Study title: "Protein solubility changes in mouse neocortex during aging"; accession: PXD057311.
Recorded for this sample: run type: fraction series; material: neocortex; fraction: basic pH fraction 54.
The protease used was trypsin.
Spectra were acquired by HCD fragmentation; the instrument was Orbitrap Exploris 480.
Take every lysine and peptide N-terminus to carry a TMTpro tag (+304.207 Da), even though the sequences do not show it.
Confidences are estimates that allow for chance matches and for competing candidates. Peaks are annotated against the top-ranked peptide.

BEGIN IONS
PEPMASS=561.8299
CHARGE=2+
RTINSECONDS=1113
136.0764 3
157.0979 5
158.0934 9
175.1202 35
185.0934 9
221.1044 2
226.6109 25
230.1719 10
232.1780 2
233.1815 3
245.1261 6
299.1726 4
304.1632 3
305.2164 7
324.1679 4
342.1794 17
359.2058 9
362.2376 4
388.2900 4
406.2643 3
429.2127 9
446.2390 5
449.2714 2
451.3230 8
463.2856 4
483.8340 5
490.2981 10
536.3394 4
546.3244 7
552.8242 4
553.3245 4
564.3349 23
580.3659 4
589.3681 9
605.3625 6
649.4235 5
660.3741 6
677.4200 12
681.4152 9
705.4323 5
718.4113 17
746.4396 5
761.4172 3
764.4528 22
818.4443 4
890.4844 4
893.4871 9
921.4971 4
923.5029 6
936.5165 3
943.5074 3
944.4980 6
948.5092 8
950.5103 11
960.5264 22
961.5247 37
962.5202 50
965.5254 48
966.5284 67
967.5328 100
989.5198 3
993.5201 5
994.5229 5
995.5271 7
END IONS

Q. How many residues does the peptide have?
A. 8 amino acid residues.

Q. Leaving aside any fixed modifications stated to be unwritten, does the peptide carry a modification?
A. None to report.

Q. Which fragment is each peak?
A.
175.1202: y1 +R
359.2058: y3 +PS
446.2390: y4 +S
660.3741: y6 +TI
761.4172: y7 +T
362.2376: b1 +G
463.2856: b2 +T
564.3349: b3 +T
677.4200: b4 +I
764.4528: b5 +S
158.0934: y1-NH3
245.1261: y2-NH3
342.1794: y3-NH3
429.2127: y4-NH3
546.3244: b3-H2O
746.4396: b5-H2O
536.3394: a3
649.4235: a4
552.8242: precursor-H2O 2+
305.2164: intact tag
553.3245: precursor-H2O 2+ isotope

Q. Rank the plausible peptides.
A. GTTISPSR (prob. 0.99)

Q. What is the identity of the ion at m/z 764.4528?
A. The ion observed at m/z 764.4528 is b5. It represents the first 5 residues (GTTIS), charge 1+.

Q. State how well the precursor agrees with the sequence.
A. From the calculated m/z, 561.8255, an error of +7.8 ppm follows.

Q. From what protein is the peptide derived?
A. Tau-tubulin kinase 1 (Ttbk1, Q6PCN3), residues 1030 to 1037.